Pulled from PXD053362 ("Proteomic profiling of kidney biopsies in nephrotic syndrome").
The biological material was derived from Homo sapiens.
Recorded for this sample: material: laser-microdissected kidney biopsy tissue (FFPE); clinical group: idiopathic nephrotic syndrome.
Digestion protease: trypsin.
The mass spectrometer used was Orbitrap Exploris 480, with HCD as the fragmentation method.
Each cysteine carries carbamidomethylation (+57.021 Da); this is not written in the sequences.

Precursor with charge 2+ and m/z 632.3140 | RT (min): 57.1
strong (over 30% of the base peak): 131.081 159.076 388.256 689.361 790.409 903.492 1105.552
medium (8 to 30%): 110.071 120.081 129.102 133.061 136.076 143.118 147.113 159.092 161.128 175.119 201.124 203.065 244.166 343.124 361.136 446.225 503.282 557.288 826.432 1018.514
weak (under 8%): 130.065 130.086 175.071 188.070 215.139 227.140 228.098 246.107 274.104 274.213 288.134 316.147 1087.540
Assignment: unknown
Precursor neutral mass: 1262.613 Da